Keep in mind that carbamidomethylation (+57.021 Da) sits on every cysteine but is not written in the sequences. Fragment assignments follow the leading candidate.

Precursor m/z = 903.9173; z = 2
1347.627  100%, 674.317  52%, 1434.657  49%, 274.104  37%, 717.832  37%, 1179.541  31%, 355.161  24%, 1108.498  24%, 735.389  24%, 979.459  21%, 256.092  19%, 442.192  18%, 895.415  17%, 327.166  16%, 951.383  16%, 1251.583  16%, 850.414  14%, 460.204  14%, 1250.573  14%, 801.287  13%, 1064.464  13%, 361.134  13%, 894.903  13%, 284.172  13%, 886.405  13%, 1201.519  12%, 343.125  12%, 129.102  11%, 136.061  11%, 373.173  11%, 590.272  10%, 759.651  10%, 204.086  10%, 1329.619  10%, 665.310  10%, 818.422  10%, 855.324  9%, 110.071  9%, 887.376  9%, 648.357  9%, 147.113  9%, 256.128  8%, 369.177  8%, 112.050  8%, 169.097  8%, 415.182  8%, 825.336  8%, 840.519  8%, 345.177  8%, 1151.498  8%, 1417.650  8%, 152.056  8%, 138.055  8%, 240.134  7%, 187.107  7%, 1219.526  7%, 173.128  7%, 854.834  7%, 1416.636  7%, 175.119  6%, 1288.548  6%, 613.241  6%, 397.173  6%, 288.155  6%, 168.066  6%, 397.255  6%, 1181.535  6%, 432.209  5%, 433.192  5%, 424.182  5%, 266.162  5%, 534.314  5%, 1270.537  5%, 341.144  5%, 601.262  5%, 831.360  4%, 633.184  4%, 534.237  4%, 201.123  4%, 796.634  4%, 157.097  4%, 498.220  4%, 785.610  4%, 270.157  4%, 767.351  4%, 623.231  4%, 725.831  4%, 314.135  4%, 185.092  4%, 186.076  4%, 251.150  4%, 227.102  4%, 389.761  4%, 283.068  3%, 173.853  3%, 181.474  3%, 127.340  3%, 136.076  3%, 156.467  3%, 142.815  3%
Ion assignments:
147.113 y1
284.172 y2
397.255 y3
534.314 y4
648.357 y6
735.389 y7
850.414 y8
979.459 y9
1108.498 y10
1179.541 y11
590.272 y11²⁺
1250.573 y12
1347.627 y13
674.317 y13²⁺
1434.657 y14
717.832 y14²⁺
274.104 b3
373.173 b4
460.204 b5
129.102 y1-H2O
266.162 y2-H2O
1329.619 y13-H2O
665.310 y13-H2O²⁺
1416.636 y14-H2O
256.092 b3-H2O
355.161 b4-H2O
442.192 b5-H2O
345.177 a4
432.209 a5
894.903 p-H2O²⁺
157.097 SP-CO internal
169.097 PA internal
173.128 TV-CO internal
185.092 SP internal
187.107 VS internal
201.123 TV internal
240.134 PAA internal
251.150 HI internal
256.128 SPA internal
288.155 TVS internal
327.166 SPAA internal
369.177 PAAE internal
498.220 PAAEE internal
613.241 PAAEED internal
110.071 imm. H
1251.583 y12 13C
1417.650 y14-H2O 13C
Rank 1: GDTVSPAAEEDSGGHIHK - 0.99
Mods: none
Elemental formula: C74H115N23O30
Theoretical neutral mass: 1805.8180 Da
Matched intensity: 67%
Backbone bonds with an ion: 14 of 17
Protein match: Ribosomal RNA processing protein 1 homolog B (Rrp1b, Q91YK2)
Species: Mus musculus
Observed mass: 1805.820 Da
Order taken from the database: G1-T3

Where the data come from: Source organism: Mus musculus. The sample: strain: Min6; material: pancreatic beta cell line cells; treatment: anti-Flag pull-down; extract: Flag immunoprecipitation eluate. The peptides result from digestion with trypsin. The instrument was Orbitrap Fusion Lumos, and the fragmentation method was HCD.